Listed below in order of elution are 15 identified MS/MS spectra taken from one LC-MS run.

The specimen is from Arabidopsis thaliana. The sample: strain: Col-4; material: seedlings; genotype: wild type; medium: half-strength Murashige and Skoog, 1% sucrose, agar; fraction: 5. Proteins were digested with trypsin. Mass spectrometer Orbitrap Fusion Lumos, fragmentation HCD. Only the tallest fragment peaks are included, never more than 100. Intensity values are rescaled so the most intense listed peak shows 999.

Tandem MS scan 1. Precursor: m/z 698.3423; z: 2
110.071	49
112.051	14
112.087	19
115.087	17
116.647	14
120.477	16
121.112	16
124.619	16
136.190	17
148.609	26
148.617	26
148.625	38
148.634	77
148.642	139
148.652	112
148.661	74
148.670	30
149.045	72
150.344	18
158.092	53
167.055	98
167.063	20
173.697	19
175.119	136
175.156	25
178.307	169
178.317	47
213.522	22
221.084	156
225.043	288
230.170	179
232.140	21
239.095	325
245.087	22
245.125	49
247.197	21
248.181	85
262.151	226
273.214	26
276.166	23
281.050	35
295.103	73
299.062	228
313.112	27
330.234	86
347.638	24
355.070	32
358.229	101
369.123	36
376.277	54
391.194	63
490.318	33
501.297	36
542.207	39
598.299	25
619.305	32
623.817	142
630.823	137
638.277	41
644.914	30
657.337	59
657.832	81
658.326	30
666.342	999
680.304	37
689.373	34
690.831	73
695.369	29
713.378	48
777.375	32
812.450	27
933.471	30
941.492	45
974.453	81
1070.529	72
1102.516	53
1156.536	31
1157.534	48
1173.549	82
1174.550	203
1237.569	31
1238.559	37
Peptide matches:
1. [+229.1629]-QM[+15.9949]NASVEESR [highly likely]
Intensity explained: 36%; Measured neutral mass: 1394.670 Da
Fragment matches:
175.119	y1+
262.151	y2+
391.194	y3+
358.229	b1+
619.305	b3+
777.375	b5+
158.092	y1-NH3+
245.125	y2-NH3+
974.453	y9-CH4SO+
713.378	b5-CH4SO+
812.450	b6-CH4SO+
941.492	b7-CH4SO+
1070.529	b8-CH4SO+
330.234	a1+
666.342	precursor-CH4SO++
112.087	imm R-NH3
230.170	cleaved tag

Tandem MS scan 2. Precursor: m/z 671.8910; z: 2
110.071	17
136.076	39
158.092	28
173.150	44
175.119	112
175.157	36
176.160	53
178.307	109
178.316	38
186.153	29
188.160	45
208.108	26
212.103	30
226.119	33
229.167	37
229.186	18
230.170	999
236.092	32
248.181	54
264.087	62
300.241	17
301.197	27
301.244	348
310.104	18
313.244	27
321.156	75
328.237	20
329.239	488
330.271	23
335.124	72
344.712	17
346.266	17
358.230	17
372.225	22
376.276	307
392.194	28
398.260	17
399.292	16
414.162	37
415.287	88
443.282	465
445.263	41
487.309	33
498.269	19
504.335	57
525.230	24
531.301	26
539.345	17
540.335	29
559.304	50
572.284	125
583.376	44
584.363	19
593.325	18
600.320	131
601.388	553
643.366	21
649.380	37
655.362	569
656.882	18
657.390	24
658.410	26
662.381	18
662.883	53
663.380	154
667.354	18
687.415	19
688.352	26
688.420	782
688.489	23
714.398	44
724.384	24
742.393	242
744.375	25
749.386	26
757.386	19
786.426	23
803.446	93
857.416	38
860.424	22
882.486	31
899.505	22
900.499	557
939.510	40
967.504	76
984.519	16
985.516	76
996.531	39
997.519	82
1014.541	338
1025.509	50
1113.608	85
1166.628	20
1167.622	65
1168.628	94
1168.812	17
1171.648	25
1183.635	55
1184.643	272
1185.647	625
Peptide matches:
1. [+229.1629]-VNPDSPQK[+229.1629] [almost certain]
Intensity explained: 66%; Measured neutral mass: 1341.767 Da
Fragment matches:
376.276	y1+
504.335	y2+
601.388	y3+
688.420	y4+
344.712	y4++
803.446	y5+
900.499	y6+
1014.541	y7+
329.239	b1+
443.282	b2+
540.335	b3+
655.362	b4+
742.393	b5+
967.504	b7+
487.309	y2-NH3+
583.376	y3-H2O+
584.363	y3-NH3+
786.426	y5-NH3+
882.486	y6-H2O+
996.531	y7-H2O+
997.519	y7-NH3+
724.384	b5-H2O+
301.244	a1+
415.287	a2+
714.398	a5+
939.510	a7+
662.883	precursor-H2O++
663.380	precursor-NH3++
212.103	internal NP
226.119	internal PQ
414.162	internal NPDS
525.230	internal PDSPQ
230.170	cleaved tag

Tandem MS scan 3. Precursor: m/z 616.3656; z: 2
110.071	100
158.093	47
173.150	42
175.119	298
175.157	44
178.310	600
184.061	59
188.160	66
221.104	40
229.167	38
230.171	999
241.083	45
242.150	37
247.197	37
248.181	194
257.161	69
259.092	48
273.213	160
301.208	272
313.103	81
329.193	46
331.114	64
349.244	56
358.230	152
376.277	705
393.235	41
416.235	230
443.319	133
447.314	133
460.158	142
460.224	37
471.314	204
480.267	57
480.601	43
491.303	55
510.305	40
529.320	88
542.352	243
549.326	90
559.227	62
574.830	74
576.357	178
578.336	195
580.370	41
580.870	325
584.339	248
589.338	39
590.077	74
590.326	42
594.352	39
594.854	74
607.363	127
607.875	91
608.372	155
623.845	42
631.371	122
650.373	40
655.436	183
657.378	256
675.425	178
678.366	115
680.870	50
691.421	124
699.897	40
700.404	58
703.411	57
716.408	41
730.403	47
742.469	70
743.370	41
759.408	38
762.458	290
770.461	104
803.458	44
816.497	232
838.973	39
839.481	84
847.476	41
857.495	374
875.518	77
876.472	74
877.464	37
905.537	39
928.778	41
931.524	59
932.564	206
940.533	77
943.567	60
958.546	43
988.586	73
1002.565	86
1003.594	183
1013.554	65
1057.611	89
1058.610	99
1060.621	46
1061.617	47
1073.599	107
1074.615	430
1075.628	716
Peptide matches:
1. [+229.1629]-ADLQLSTVR [almost certain]
Intensity explained: 30%; Measured neutral mass: 1230.717 Da
Fragment matches:
175.119	y1+
703.411	y6+
816.497	y7+
931.524	y8+
301.208	b1+
416.235	b2+
529.320	b3+
657.378	b4+
770.461	b5+
857.495	b6+
958.546	b7+
1057.611	b8+
158.093	y1-NH3+
257.161	y2-NH3+
839.481	b6-H2O+
940.533	b7-H2O+
273.213	a1+
742.469	a5+
607.363	precursor-H2O++
230.171	cleaved tag
1058.610	b8+ 13C

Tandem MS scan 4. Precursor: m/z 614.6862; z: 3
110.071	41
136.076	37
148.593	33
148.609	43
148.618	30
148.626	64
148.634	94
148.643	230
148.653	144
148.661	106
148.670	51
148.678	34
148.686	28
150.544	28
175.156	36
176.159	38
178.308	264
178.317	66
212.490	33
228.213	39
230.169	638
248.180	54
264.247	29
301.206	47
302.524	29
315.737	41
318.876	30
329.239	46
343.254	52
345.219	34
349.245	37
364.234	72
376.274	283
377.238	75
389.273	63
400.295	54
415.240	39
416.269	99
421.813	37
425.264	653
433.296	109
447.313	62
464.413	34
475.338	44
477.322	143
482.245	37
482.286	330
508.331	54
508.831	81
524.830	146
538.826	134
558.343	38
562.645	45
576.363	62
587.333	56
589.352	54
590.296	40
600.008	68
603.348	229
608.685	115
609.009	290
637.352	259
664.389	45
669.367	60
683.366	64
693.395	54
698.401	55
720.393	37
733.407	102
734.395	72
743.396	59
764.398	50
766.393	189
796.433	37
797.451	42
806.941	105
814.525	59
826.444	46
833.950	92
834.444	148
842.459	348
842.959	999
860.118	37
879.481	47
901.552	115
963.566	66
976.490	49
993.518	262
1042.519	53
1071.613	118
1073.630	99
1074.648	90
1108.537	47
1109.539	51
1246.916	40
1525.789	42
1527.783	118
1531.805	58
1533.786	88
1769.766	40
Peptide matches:
1. [+229.1629]-FK[+229.1629]DNLEC[+57.0215]TK[+229.1629] [almost certain]
Intensity explained: 40%; Measured neutral mass: 1841.037 Da
Fragment matches:
376.274	y1+
477.322	y2+
637.352	y3+
766.393	y4+
879.481	y5+
993.518	y6+
1108.537	y7+
733.407	y8++
377.238	b1+
425.264	b3++
963.566	b4+
482.286	b4++
538.826	b5++
603.348	b6++
683.366	b7++
976.490	y6-NH3+
349.245	a1+
608.685	precursor-H2O+++
609.009	precursor-NH3+++
587.333	internal K[+229.1629]DN
230.169	cleaved tag
1109.539	y7+ 13C

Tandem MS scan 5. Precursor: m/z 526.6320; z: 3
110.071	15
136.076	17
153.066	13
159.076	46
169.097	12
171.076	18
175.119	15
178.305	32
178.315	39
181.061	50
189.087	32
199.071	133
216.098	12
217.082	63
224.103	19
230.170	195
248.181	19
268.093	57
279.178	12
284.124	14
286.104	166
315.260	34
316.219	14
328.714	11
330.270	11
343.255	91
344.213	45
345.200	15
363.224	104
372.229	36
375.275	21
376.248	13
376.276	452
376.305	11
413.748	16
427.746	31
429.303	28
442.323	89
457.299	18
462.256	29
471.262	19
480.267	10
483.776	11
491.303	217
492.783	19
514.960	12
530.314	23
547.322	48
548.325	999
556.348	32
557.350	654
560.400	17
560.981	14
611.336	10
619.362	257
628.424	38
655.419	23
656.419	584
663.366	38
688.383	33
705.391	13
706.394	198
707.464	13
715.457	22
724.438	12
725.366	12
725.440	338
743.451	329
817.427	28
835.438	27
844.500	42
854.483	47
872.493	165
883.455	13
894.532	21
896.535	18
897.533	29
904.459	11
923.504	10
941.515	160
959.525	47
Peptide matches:
1. [+229.1629]-IVDVSESAGDK[+229.1629] [almost certain]
Intensity explained: 81%; Measured neutral mass: 1576.874 Da
Fragment matches:
376.276	y1+
491.303	y2+
548.325	y3+
619.362	y4+
706.394	y5+
835.438	y6+
343.255	b1+
442.323	b2+
557.350	b3+
656.419	b4+
743.451	b5+
872.493	b6+
959.525	b7+
530.314	y3-H2O+
688.383	y5-H2O+
817.427	y6-H2O+
904.459	y7-H2O+
725.440	b5-H2O+
854.483	b6-H2O+
941.515	b7-H2O+
315.260	a1+
628.424	a4+
715.457	a5+
844.500	a6+
159.076	internal SA
189.087	internal SE-CO
199.071	internal SE-H2O
216.098	internal SAG
217.082	internal SE
230.170	cleaved tag

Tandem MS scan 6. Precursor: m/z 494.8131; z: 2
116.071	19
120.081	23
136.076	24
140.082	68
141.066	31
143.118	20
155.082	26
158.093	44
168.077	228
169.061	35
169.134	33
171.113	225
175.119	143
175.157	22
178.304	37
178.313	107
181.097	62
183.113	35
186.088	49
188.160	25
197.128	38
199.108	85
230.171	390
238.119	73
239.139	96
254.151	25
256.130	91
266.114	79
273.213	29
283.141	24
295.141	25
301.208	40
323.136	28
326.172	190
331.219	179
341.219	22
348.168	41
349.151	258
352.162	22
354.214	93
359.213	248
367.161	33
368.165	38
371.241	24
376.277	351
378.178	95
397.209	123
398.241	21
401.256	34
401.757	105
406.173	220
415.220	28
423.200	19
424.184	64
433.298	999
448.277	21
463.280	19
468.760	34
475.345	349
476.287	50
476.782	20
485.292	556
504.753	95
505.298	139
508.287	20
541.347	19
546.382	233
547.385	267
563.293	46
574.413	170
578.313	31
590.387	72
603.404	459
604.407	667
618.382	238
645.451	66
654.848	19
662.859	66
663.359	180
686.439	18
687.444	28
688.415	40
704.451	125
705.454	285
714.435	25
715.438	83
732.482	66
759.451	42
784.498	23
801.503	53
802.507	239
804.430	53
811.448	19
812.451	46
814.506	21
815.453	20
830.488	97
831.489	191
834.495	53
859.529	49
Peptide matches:
1. [+229.1629]-AFGIPVR [highly likely]
Intensity explained: 13%; Measured neutral mass: 987.612 Da
Fragment matches:
175.119	y1+
371.241	y3+
541.347	y5+
688.415	y6+
301.208	b1+
448.277	b2+
505.298	b3+
618.382	b4+
715.438	b5+
814.506	b6+
158.093	y1-NH3+
354.214	y3-NH3+
273.213	a1+
590.387	a4+
687.444	a5+
120.081	imm F
230.171	cleaved tag

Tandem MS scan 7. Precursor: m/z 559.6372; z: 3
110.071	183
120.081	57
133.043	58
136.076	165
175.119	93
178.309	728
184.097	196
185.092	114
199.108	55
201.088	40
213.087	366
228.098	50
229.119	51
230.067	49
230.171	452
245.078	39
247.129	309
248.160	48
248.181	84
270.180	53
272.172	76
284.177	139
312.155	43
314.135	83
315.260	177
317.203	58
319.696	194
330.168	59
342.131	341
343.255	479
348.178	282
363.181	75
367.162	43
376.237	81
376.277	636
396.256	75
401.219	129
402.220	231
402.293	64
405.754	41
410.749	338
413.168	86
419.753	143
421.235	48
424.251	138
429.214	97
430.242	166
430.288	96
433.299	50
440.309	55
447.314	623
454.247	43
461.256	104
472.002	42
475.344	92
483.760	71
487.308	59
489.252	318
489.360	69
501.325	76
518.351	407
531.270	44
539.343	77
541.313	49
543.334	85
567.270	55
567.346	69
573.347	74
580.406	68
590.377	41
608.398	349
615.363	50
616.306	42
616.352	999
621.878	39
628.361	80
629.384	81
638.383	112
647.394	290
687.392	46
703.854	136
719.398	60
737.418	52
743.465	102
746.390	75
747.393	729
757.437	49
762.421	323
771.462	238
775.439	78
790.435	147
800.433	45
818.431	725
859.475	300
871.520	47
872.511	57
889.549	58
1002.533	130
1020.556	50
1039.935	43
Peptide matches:
1. [+229.1629]-SLADMAPDEAAK[+229.1629] [almost certain]
Intensity explained: 43%; Measured neutral mass: 1675.890 Da
Fragment matches:
376.277	y1+
447.314	y2+
518.351	y3+
647.394	y4+
762.421	y5+
859.475	y6+
430.242	y6++
317.203	b1+
430.288	b2+
501.325	b3+
616.352	b4+
747.393	b5+
818.431	b6+
629.384	y4-H2O+
421.235	y6-H2O++
402.293	a2+
719.398	a5+
790.435	a6+
342.131	internal PDE
413.168	internal APDE
230.171	cleaved tag

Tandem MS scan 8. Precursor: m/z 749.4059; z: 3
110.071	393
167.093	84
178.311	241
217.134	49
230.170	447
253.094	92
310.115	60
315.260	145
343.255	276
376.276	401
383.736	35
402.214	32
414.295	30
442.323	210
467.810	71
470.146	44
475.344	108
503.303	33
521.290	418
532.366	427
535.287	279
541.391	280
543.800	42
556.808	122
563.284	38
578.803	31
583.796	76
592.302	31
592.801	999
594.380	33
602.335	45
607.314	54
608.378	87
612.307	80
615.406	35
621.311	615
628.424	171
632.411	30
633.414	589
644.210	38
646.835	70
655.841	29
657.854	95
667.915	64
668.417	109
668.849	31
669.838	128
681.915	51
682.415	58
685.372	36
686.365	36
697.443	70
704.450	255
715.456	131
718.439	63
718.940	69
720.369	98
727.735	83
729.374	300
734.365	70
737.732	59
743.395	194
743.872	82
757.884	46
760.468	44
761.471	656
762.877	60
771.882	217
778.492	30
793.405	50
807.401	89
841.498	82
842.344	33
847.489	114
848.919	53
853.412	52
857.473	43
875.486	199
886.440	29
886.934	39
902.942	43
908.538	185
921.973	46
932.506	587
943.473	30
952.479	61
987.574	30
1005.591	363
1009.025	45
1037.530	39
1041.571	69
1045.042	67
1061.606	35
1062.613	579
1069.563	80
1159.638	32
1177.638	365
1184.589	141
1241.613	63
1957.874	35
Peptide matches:
1. [+229.1629]-IVVSSC[+57.0215]GHDGPFGATGVK[+229.1629] [almost certain]
Intensity explained: 77%; Measured neutral mass: 2245.196 Da
Fragment matches:
376.276	y1+
475.344	y2+
532.366	y3+
633.414	y4+
704.450	y5+
761.471	y6+
908.538	y7+
1005.591	y8+
503.303	y8++
1062.613	y9+
1177.638	y10+
657.854	y11++
686.365	y12++
853.412	y15++
902.942	y16++
952.479	y17++
343.255	b1+
442.323	b2+
541.391	b3+
628.424	b4+
715.456	b5+
875.486	b6+
932.506	b7+
1069.563	b8+
535.287	b8++
1184.589	b9+
592.801	b9++
1241.613	b10+
621.311	b10++
669.838	b11++
771.882	b13++
807.401	b14++
886.440	b16++
615.406	y4-H2O+
987.574	y8-H2O+
1159.638	y10-H2O+
943.473	y17-H2O++
697.443	b5-H2O+
857.473	b6-H2O+
583.796	b9-H2O++
612.307	b10-H2O++
734.365	b12-H2O++
762.877	b13-H2O++
848.919	b15-H2O++
315.260	a1+
847.489	a6+
1041.571	a8+
743.395	precursor-H2O+++
253.094	internal HD
310.115	internal GHD
470.146	internal C[+57.0215]GHD
110.071	imm H
230.170	cleaved tag
886.934	b16++ 13C

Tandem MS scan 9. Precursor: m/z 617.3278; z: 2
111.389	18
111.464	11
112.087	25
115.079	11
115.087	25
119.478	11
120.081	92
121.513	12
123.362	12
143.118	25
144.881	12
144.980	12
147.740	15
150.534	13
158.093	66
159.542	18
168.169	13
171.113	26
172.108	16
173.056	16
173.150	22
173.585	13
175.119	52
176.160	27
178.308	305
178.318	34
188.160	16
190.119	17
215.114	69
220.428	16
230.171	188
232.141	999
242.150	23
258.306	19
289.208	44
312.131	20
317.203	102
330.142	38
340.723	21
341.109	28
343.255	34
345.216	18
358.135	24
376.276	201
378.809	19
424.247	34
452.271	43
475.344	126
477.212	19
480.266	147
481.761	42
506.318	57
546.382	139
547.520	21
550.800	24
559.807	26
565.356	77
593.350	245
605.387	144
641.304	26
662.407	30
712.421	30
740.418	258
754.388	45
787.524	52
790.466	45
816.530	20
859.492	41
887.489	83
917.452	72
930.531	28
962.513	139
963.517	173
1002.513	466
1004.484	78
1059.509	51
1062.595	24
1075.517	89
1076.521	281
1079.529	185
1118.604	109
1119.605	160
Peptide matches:
1. [+229.1629]-SYLFFDGR [almost certain]
Intensity explained: 50%; Measured neutral mass: 1232.641 Da
Fragment matches:
175.119	y1+
232.141	y2+
641.304	y5+
754.388	y6+
917.452	y7+
317.203	b1+
480.266	b2+
593.350	b3+
740.418	b4+
887.489	b5+
1002.513	b6+
158.093	y1-NH3+
215.114	y2-NH3+
330.142	y3-NH3+
477.212	y4-NH3+
289.208	a1+
452.271	a2+
565.356	a3+
712.421	a4+
859.492	a5+
173.056	internal DG
112.087	imm R-NH3
120.081	imm F
230.171	cleaved tag
Probable second peptide in the scan: [+229.1629]-IYVGQGDVGIAAVK[+229.1629] (3+, m/z 616.71): y1+ 376.276, y2+ 475.344, b2+ 506.318, y3+ 546.382, b3+ 605.387, b4+ 662.407, y6+ 787.524, b5+ 790.466, b7+ 962.513, b9+ 1118.604

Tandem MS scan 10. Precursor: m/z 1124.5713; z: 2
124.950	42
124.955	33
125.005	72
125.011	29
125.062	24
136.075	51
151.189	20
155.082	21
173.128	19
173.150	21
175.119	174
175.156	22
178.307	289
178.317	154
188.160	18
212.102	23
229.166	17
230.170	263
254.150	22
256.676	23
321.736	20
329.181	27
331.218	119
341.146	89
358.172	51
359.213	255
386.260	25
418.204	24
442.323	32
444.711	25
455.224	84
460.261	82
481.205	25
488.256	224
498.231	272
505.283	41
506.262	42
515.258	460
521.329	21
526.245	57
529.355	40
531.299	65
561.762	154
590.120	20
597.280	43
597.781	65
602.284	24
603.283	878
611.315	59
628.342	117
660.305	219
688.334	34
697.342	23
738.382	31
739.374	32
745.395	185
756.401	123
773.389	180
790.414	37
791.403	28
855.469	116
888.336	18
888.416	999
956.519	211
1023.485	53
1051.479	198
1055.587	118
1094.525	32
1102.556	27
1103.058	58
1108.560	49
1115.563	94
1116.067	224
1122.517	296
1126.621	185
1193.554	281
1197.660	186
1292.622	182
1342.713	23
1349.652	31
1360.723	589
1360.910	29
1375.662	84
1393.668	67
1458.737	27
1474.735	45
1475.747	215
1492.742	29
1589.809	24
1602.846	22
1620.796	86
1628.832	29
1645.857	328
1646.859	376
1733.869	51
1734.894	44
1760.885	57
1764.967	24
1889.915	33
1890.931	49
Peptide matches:
1. [+229.1629]-EEDGIDYAAVTVQLPGGER [almost certain]
Intensity explained: 81%; Measured neutral mass: 2247.128 Da
Fragment matches:
175.119	y1+
418.204	y4+
515.258	y5+
628.342	y6+
756.401	y7+
855.469	y8+
956.519	y9+
1055.587	y10+
1126.621	y11+
1197.660	y12+
1360.723	y13+
1475.747	y14+
738.382	y14++
1645.857	y16+
1760.885	y17+
1889.915	y18+
359.213	b1+
488.256	b2+
603.283	b3+
660.305	b4+
773.389	b5+
888.416	b6+
1051.479	b7+
1122.517	b8+
1193.554	b9+
1292.622	b10+
1393.668	b11+
1492.742	b12+
1620.796	b13+
1733.869	b14+
498.231	y5-NH3+
611.315	y6-NH3+
739.374	y7-NH3+
1342.713	y13-H2O+
1628.832	y16-NH3+
1375.662	b11-H2O+
1474.735	b12-H2O+
331.218	a1+
460.261	a2+
745.395	a5+
1023.485	a7+
1094.525	a8+
1115.563	precursor-H2O++
1116.067	precursor-NH3++
155.082	internal PG
212.102	internal PGG
329.181	internal TVQ
341.146	internal PGGE
136.075	imm Y
230.170	cleaved tag
1646.859	y16+ 13C
1890.931	y18+ 13C

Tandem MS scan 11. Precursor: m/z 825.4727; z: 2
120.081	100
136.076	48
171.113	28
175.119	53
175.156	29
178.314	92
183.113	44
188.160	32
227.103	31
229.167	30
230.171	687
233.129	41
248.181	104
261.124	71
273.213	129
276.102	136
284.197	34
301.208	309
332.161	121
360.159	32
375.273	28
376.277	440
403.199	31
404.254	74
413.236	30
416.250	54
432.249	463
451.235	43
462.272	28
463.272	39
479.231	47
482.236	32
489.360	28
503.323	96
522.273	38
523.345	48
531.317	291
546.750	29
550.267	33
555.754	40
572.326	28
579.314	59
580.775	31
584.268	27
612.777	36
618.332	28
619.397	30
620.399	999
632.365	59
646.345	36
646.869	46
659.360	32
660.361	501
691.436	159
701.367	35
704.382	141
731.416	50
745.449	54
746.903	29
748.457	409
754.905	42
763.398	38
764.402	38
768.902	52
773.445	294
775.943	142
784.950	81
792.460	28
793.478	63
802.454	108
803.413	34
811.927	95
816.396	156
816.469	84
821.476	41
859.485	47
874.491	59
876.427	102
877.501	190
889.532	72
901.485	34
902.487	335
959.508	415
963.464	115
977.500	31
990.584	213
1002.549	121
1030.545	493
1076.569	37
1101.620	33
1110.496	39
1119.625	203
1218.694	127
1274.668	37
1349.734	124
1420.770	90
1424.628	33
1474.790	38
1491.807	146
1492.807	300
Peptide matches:
1. [+229.1629]-AMVELEGAPFK[+229.1629] [almost certain]
Intensity explained: 66%; Measured neutral mass: 1648.931 Da
Fragment matches:
376.277	y1+
523.345	y2+
620.399	y3+
691.436	y4+
748.457	y5+
877.501	y6+
990.584	y7+
1119.625	y8+
1218.694	y9+
1349.734	y10+
301.208	b1+
432.249	b2+
531.317	b3+
660.361	b4+
773.445	b5+
902.487	b6+
959.508	b7+
1030.545	b8+
1274.668	b10+
859.485	y6-H2O+
1101.620	y8-H2O+
273.213	a1+
404.254	a2+
503.323	a3+
632.365	a4+
745.449	a5+
874.491	a6+
1002.549	a8+
816.469	precursor-H2O++
360.159	internal MVE
120.081	imm F
230.171	cleaved tag

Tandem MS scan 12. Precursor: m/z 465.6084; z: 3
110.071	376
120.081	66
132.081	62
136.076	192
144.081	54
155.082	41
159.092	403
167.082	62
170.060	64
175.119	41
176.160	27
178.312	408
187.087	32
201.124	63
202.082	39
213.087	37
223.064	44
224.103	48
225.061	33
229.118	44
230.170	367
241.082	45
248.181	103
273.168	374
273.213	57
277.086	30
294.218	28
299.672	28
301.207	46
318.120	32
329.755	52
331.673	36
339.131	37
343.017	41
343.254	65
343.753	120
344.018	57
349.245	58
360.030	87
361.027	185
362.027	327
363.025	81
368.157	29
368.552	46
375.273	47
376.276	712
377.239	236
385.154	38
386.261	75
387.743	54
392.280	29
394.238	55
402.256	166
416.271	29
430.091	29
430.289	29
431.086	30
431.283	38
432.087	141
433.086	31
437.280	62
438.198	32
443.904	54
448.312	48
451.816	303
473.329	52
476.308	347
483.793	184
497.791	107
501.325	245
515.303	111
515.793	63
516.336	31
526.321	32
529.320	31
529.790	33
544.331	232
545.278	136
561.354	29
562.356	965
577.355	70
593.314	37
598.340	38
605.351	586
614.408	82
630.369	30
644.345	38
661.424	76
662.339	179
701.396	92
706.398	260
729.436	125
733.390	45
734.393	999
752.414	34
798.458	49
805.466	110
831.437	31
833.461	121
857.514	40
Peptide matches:
1. [+229.1629]-FVEEVWK[+229.1629] [highly likely]
Intensity explained: 48%; Measured neutral mass: 1393.803 Da
Fragment matches:
376.276	y1+
562.356	y2+
661.424	y3+
377.239	b1+
476.308	b2+
605.351	b3+
734.393	b4+
833.461	b5+
273.168	y2-NH3++
349.245	a1+
448.312	a2+
577.355	a3+
706.398	a4+
805.466	a5+
201.124	internal VE-CO
229.118	internal VE
120.081	imm F
159.092	imm W
230.170	cleaved tag

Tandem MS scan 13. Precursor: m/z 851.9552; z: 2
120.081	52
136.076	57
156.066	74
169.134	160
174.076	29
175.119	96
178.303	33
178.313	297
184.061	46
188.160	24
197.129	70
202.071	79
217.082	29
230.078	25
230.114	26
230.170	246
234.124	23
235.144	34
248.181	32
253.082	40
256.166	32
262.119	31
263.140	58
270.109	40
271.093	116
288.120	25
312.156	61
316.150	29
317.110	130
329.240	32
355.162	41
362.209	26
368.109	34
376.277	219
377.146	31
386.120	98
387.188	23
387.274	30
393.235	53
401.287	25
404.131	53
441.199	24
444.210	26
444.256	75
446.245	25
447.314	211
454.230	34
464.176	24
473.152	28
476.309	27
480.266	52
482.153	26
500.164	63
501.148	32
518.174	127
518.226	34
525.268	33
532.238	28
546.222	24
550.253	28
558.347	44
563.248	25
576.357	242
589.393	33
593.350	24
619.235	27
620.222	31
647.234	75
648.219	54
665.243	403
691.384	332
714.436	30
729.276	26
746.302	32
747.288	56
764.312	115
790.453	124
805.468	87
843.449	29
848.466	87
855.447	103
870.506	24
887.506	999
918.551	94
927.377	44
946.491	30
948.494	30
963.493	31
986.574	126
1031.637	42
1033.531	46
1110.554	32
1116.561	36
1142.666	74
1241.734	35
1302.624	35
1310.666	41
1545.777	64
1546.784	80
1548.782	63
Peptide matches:
1. [+229.1629]-YSLFDFNGEILR [highly likely]
Intensity explained: 13%; Measured neutral mass: 1701.896 Da
Fragment matches:
175.119	y1+
401.287	y3+
848.466	y7+
963.493	y8+
1110.554	y9+
1310.666	y11+
393.235	b1+
480.266	b2+
593.350	b3+
855.447	b5+
1116.561	b7+
1302.624	b9+
843.449	precursor-NH3++
120.081	imm F
136.076	imm Y
230.170	cleaved tag

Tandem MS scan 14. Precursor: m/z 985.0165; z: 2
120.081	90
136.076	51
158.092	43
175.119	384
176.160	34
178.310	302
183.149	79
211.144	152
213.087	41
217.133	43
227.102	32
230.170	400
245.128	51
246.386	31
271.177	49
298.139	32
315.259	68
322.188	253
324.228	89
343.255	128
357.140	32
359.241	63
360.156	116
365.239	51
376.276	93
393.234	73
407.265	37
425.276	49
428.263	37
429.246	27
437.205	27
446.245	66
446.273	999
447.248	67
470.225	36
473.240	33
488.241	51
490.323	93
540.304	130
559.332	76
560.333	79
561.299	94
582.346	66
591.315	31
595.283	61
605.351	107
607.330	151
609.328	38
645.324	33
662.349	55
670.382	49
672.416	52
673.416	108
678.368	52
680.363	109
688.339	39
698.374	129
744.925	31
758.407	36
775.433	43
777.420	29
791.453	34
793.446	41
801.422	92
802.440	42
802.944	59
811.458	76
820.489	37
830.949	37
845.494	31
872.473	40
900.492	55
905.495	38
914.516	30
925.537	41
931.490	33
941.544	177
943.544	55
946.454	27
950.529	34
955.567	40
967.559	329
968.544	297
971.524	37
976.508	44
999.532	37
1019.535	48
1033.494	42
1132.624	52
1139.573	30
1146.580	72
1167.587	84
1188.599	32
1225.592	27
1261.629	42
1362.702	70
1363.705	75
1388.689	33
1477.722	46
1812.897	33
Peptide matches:
1. [+229.1629]-YVDALNNLIEGTDFR [almost certain]
Intensity explained: 24%; Measured neutral mass: 1968.018 Da
Fragment matches:
175.119	y1+
322.188	y2+
595.283	y5+
1362.702	y12+
1477.722	y13+
393.234	b1+
607.330	b3+
678.368	b4+
791.453	b5+
905.495	b6+
1019.535	b7+
1132.624	b8+
158.092	y1-NH3+
365.239	a1+
976.508	precursor-NH3++
120.081	imm F
136.076	imm Y
230.170	cleaved tag
1363.705	y12+ 13C

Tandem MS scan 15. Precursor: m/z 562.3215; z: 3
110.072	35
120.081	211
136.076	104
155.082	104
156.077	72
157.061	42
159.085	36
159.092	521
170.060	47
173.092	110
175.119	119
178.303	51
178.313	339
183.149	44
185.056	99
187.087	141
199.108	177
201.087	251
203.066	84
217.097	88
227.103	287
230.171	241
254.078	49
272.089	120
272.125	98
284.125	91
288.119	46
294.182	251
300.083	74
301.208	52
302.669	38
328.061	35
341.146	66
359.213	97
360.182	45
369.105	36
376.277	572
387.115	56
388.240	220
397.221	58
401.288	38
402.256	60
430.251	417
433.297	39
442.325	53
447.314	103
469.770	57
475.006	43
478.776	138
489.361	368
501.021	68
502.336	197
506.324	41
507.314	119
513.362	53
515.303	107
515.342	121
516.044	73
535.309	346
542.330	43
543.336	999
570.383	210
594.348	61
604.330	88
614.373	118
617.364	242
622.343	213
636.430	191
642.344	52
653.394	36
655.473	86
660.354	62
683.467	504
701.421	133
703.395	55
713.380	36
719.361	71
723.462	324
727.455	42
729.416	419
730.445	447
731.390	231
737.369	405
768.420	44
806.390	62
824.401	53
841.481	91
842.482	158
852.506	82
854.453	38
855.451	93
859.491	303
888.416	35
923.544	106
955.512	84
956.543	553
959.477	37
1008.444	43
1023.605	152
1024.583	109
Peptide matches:
1. [+229.1629]-EALWPELDTILR [almost certain]
Intensity explained: 36%; Measured neutral mass: 1683.943 Da
Fragment matches:
175.119	y1+
401.288	y3+
502.336	y4+
617.364	y5+
730.445	y6+
859.491	y7+
956.543	y8+
478.776	y8++
359.213	b1+
430.251	b2+
543.336	b3+
729.416	b4+
955.512	b6+
841.481	y7-H2O+
469.770	y8-H2O++
402.256	a2+
515.342	a3+
701.421	a4+
159.092	imm W
230.171	cleaved tag